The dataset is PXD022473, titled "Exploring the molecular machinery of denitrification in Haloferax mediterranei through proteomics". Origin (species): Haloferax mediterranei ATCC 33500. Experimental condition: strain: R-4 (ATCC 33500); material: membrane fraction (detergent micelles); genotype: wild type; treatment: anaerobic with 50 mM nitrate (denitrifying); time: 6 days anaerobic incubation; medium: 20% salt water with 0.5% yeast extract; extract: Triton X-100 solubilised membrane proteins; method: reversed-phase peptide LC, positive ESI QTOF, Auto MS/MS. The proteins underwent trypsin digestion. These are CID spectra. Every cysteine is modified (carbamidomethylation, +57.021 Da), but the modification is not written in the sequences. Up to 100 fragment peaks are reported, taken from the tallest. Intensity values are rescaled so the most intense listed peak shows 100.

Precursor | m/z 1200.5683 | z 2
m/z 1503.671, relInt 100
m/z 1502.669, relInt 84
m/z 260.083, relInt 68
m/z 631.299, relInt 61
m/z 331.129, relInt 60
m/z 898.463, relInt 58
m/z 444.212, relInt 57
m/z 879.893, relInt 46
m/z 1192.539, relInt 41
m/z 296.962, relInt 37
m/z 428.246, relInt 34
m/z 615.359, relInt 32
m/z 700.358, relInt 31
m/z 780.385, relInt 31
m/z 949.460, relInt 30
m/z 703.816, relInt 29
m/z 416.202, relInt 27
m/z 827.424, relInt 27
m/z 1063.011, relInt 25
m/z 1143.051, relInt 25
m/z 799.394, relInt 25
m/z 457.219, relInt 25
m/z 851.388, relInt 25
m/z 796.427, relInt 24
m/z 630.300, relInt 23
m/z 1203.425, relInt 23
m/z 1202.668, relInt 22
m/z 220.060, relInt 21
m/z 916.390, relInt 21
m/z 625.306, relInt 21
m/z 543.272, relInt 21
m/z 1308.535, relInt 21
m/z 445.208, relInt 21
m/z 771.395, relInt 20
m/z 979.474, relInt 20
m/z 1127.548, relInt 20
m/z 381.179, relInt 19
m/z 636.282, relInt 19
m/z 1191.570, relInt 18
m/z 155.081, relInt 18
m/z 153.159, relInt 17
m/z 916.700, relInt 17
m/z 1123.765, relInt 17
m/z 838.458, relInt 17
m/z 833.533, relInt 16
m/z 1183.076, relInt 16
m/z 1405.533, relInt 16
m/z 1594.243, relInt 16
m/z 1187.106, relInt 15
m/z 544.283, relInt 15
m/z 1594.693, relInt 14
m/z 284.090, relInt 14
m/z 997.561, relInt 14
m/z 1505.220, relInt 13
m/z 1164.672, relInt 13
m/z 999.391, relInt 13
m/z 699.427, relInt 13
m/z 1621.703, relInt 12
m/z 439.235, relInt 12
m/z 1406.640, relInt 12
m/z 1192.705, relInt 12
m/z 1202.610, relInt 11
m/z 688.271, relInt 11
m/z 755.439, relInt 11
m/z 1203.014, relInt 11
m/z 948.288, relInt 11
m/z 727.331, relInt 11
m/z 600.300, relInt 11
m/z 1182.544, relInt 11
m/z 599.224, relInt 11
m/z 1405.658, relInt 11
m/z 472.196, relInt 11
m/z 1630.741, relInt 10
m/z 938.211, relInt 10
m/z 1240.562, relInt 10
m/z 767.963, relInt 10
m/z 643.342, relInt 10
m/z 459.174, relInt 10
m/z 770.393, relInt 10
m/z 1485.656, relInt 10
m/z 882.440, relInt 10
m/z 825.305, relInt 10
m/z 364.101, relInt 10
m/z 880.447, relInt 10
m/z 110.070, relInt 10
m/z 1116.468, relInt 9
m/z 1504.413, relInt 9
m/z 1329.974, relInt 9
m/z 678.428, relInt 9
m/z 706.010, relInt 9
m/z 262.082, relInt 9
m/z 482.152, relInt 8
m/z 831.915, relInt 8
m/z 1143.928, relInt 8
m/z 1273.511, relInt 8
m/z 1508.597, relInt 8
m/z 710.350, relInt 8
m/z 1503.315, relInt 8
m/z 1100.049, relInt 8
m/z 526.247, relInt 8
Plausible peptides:
#1 DSGAIVVGAGAPPPGTHGNDWGPDR (prob. 99%)
Elemental formula: C103H154N32O35
Theoretical neutral mass: 2399.1254 Da
Precursor neutral mass: 2399.122 Da
Assignments: y5 (630.300), y8 (916.390), y14 (1502.669), y16 (1630.741), y17^2 (851.388), y18^2 (879.893), y24^2 (1143.051), b3 (260.083), b4 (331.129), b5 (444.212), b6 (543.272), b9 (770.393), b10 (827.424), b11 (898.463), b18^2 (771.395), y14-17 (1485.656), b11-18 (880.447), parent-18^2 (1191.570), immonium H (110.070), y14 13C (1503.671)